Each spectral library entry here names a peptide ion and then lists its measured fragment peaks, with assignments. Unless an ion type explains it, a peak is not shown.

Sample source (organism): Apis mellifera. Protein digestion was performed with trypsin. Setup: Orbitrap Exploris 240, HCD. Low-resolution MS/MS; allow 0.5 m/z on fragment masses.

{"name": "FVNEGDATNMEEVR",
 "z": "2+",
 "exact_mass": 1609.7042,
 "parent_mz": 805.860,
 "mass_to_charge": [175.24, 219.24, 247.16, 274.21, 361.26, 362.20, 403.31, 532.28, 663.41, 777.48, 878.50, 879.52, 949.61, 950.53, 1064.59, 1065.52, 1121.61, 1122.59, 1250.68, 1251.60, 1347.69, 1364.77, 1365.75],
 "i": [25, 100, 41, 32, 22, 8, 18, 19, 13, 29, 35, 13, 57, 18, 19, 10, 73, 35, 24, 12, 13, 42, 21],
 "label": ["y1", "a2", "b2", "y2", "b3", "b3 iso1", "y3", "y4", "y5", "y6", "y7", "y7 iso1", "y8", "y8 iso1", "y9", "y9 iso1", "y10", "y10 iso1", "y11", "y11 iso1", "y12-NH3", "y12", "y12 iso1"]}
Est. probability: 99%

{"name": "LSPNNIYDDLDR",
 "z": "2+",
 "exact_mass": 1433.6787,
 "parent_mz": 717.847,
 "mass_to_charge": [136.17, 173.23, 175.20, 183.21, 201.20, 403.28, 412.26, 455.26, 518.31, 633.34, 796.46, 797.43, 909.55, 1023.56, 1137.62],
 "i": [93, 31, 76, 26, 37, 35, 27, 54, 57, 30, 100, 34, 26, 36, 25],
 "label": ["Imm-Y", "a2", "y1", "b2-H2O", "b2", "y3", "b4", "y7^2", "y4", "y5", "y6", "y6 iso1", "y7", "y8", "y9"]}
Est. probability: 99%

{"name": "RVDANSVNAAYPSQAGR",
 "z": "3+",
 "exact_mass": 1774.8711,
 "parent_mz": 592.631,
 "mass_to_charge": [136.20, 157.16, 158.21, 175.21, 186.15, 214.20, 232.22, 303.27, 308.28, 313.21, 371.41, 431.30, 442.20, 464.26, 518.35, 556.37, 557.39, 597.33, 598.38, 615.42, 616.39, 625.41, 643.38, 644.36, 714.50, 742.44, 743.45, 778.47, 779.45, 849.52, 850.46, 856.55, 857.52, 920.58, 927.55, 970.58, 981.58, 998.62, 999.59, 1034.59, 1035.60, 1133.67],
 "i": [47, 4, 6, 9, 7, 4, 4, 4, 11, 11, 10, 6, 7, 14, 17, 14, 4, 5, 7, 100, 33, 16, 34, 12, 8, 17, 7, 25, 11, 15, 7, 16, 8, 5, 8, 12, 4, 19, 11, 14, 7, 5],
 "label": ["Imm-Y", "y1-H2O", "y1-NH3", "y1", "b3^2", "y2-H2O", "y2", "y3", "y6^2", "b6-H2O^2", "b3", "y4", "b4", "b9^2", "y5", "b5", "b5 iso1", "y6-H2O", "y6-NH3", "y6", "y6 iso1", "b6-H2O", "b6", "b6 iso1", "a7", "b7", "b7 iso1", "y7", "y7 iso1", "y8", "y8 iso1", "b8", "b8 iso1", "y9", "b9", "a10", "b10-NH3", "b10", "b10 iso1", "y10", "y10 iso1", "y11"]}
Est. probability: 99%

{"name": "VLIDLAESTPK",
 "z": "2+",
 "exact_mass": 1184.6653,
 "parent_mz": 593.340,
 "mass_to_charge": [129.20, 147.20, 185.27, 213.23, 226.23, 244.27, 326.23, 345.29, 413.31, 432.25, 441.27, 561.37, 632.37, 745.51, 746.51, 860.51, 861.52, 973.62, 974.59],
 "i": [25, 16, 100, 75, 16, 87, 6, 15, 7, 10, 7, 10, 21, 19, 7, 36, 11, 33, 15],
 "label": ["y1-H2O", "y1", "a2", "b2", "y2-H2O", "y2", "b3", "y3", "a4", "y4", "b4", "y5", "y6", "y7", "y7 iso1", "y8", "y8 iso1", "y9", "y9 iso1"]}
Est. probability: 99%

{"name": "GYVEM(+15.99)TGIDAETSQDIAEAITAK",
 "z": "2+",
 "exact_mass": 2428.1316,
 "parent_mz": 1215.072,
 "mass_to_charge": [147.22, 193.15, 201.17, 218.27, 221.10, 319.25, 415.29, 432.25, 449.21, 503.38, 504.22, 614.39, 632.33, 697.35, 703.46, 816.48, 931.57, 1146.68, 1247.80, 1447.89, 1562.89, 1563.89],
 "i": [28, 44, 40, 43, 80, 100, 24, 67, 34, 99, 22, 27, 49, 22, 59, 38, 41, 42, 51, 34, 55, 36],
 "label": ["y1", "a2", "y2-NH3", "y2", "b2", "y3", "y4-NH3", "y4", "b4", "y5", "y5 iso1", "y6-H2O", "y6", "b6", "y7", "y8", "y9", "y11", "y12", "y14", "y15", "y15 iso1"]}
Est. probability: 99%